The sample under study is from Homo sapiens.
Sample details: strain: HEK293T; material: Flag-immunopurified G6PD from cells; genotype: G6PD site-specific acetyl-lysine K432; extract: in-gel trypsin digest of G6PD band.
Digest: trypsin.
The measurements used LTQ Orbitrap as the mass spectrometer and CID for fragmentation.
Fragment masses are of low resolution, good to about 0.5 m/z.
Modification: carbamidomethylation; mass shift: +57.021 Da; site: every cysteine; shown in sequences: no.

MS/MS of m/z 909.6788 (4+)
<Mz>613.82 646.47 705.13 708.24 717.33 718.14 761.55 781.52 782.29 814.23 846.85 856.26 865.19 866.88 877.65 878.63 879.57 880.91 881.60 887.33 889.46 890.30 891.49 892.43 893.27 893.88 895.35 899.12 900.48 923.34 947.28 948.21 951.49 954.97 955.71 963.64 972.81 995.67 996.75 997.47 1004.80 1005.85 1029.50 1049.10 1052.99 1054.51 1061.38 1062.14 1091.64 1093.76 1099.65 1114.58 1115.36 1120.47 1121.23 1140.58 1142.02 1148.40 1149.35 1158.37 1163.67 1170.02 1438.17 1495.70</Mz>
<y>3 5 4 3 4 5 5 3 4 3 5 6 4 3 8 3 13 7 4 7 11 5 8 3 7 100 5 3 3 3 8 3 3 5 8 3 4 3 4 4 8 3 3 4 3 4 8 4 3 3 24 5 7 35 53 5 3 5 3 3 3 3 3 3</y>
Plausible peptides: {"DVMQNHLLQM(ox)LCLVAM(diox)EKPASTNSDDVRDEK": "doubtful, 25%", "DVM(diox)QNHLLQM(ox)LCLVAMEKPASTNSDDVRDEK": "doubtful, 5%"}
Ion assignments (best match):
m/z 1121.23: b29^3+
m/z 646.47: y5
m/z 951.49: b8
m/z 1438.17: b25^2+
m/z 1495.70: b26^2+